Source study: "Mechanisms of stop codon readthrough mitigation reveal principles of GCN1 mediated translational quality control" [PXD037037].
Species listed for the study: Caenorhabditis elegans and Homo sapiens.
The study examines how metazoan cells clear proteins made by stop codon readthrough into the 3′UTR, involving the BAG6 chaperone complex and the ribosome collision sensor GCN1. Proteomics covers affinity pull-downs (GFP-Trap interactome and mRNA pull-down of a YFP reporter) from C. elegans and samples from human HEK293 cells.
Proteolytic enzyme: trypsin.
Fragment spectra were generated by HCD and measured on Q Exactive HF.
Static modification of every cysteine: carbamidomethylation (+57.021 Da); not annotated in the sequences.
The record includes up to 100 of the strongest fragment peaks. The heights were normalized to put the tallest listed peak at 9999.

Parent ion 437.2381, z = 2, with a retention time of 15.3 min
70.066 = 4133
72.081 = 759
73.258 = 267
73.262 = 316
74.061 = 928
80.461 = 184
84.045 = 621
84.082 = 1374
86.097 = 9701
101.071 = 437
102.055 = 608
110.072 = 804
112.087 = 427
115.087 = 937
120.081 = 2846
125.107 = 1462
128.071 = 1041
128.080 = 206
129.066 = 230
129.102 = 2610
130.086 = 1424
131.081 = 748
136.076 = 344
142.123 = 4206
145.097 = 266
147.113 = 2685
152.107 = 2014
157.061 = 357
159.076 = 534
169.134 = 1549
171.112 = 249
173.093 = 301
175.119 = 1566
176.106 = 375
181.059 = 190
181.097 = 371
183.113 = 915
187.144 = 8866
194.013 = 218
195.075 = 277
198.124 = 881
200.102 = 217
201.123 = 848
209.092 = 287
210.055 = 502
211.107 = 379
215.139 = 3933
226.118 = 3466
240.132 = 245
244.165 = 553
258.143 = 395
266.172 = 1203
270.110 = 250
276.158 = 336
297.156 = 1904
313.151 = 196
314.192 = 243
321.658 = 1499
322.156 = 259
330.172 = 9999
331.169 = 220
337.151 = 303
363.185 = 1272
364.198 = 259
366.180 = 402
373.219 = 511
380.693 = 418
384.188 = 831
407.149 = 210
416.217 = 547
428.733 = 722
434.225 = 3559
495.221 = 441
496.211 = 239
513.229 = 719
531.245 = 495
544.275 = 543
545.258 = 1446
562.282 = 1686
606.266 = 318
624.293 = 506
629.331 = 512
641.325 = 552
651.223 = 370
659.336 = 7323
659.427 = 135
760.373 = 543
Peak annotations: 147.113: y1, 276.158: y2, 363.185: y3, 434.225: y4, 562.282: y5, 659.336: y6, 330.172: y6^2+, 380.693: y7^2+, 215.139: b2, 129.102: y1-H2O, 130.086: y1-NH3, 258.143: y2-H2O, 416.217: y4-H2O, 544.275: y5-H2O, 545.258: y5-NH3, 641.325: y6-H2O, 321.658: y6-NH3^2+, 187.144: a2, 131.081: AS-CO internal, 159.076: AS internal, 198.124: PQ-CO internal, 200.102: QA internal, 226.118: PQ internal, 297.156: PQA internal, 384.188: PQAS internal, 513.229: PQASE internal, 70.066: imm(P), 74.061: imm(T), 84.045: imm(E-H2O), 84.082: imm(K-NH3), 86.097: imm(L/I), 101.071: imm(Q), 102.055: imm(E)
Peptide call: LTPQASEK, secure, 99%
Chemical formula: C37H64N10O14
Monoisotopic mass: 872.4603 Da
Precursor error: +1.5 ppm
Share of listed intensity explained: 69%
Bond coverage: 7 of 7
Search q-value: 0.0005
Species: Caenorhabditis elegans
Residues whose order the peaks leave open: none